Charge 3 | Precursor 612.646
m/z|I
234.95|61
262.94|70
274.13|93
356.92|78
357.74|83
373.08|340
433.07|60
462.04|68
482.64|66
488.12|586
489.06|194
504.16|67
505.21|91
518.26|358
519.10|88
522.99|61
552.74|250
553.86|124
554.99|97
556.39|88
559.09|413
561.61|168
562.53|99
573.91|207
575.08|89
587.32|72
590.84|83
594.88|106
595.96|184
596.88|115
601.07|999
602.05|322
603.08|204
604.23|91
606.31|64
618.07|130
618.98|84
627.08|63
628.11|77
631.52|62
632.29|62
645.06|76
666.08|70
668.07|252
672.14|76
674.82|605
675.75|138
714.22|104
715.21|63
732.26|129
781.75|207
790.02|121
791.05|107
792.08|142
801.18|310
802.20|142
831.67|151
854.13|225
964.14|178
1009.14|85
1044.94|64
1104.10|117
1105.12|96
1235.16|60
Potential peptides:
1) APEYLAM(ox)NESLLDVVR - confident
Formula: C80H130N20O27S
Calculated monoisotopic mass: 1834.9135 Da
Share of listed intensity explained: 61%
Backbone bonds with an ion: 10 of 15
Measured neutral mass: 1834.916 Da
Residues whose order the peaks leave open: A1-L5, N8-E9
Fragment assignments: y2 = 274.13, y6²⁺ = 357.74, y3 = 373.08, y4 = 488.12, y4 iso1 = 489.06, b9²⁺ = 518.26, y9²⁺ = 522.99, b10-H2O²⁺ = 552.74, b10²⁺ = 561.61, b5 = 573.91, b5 iso1 = 575.08, y10²⁺ = 595.96, y5 = 601.07, y5 iso1 = 602.05, b11²⁺ = 618.07, b6-H2O = 627.08, y11²⁺ = 631.52, b6 = 645.06, b12²⁺ = 674.82, y6 = 714.22, y6 iso1 = 715.21, b13²⁺ = 732.26, b14²⁺ = 781.75, b7 = 792.08, y7 = 801.18, y7 iso1 = 802.20, b15²⁺ = 831.67, b11 = 1235.16

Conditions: Protease: trypsin. Precursor fragmentation: CID. Fragment masses are of low resolution, good to about 0.5 m/z.